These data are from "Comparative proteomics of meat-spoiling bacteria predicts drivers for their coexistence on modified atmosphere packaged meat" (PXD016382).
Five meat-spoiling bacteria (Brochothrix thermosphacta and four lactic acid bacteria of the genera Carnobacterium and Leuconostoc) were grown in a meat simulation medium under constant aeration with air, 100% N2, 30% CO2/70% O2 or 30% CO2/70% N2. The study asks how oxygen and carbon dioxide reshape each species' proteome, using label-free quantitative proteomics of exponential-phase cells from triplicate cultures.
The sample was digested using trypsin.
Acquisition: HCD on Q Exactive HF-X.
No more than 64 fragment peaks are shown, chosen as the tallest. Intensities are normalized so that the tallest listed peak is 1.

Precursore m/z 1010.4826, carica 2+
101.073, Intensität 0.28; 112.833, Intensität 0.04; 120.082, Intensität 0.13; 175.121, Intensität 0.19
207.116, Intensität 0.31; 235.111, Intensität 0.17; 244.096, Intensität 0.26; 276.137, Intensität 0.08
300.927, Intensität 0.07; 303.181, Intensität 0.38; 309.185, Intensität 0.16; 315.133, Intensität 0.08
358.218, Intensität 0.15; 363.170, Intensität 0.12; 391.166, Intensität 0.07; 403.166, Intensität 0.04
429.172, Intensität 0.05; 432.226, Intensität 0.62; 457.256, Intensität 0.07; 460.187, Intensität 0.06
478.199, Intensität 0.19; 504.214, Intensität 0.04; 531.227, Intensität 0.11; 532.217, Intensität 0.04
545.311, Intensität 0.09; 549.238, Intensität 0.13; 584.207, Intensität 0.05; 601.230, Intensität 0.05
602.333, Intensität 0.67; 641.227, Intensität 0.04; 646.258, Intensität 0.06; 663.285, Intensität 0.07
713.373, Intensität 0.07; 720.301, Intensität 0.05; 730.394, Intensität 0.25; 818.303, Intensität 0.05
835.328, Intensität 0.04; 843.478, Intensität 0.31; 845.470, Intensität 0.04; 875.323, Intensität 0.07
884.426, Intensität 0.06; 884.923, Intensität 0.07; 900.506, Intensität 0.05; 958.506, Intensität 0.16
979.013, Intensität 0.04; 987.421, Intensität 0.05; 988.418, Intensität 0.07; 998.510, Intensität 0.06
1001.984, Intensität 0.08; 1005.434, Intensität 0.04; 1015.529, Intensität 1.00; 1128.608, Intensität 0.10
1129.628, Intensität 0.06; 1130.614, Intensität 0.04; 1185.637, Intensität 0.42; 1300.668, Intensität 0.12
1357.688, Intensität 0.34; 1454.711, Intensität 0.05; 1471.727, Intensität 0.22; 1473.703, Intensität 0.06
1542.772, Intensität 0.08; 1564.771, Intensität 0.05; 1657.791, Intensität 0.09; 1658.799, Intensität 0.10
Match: SFQDANGDGIGDLQGIEQR
Probability correct: 99%
Modifications: none
Chemical formula: C83H130N26O33
Error: +10.5 ppm
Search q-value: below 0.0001
Measured neutral mass: 2018.951 Da
Labelled peaks: 1015.529 is y9, 602.333 is y5, 432.226 is y3, 1185.637 is y11, 303.181 is y2, 1357.688 is y13, 843.478 is y7, 207.116 is a2, 101.073 is imm. Q, 244.096 is int QD, 730.394 is y6, 1471.727 is y14, 175.121 is y1, 478.199 is b4, 235.111 is b2, 958.506 is y8, 120.082 is imm. F, 549.238 is b5, 1300.668 is y12, 363.170 is b3, 531.227 is b5-H2O, 1658.799 is y16+i, 1128.608 is y10, 1657.791 is y16, 545.311 is y4, 315.133 is int QDA, 1542.772 is y15, 276.137 is int FQ, 988.418 is b10-NH3, 713.373 is y6-NH3, 875.323 is b9-NH3, 884.923 is y17-NH3^2, 391.166 is int FQD, 663.285 is b6, 646.258 is b6-NH3, 460.187 is b4-H2O, 998.510 is y9-NH3, 884.426 is y17-H2O^2, 818.303 is b8-NH3, 1454.711 is y14-NH3, 720.301 is b7, 987.421 is b10-H2O, 1005.434 is b10, 835.328 is b8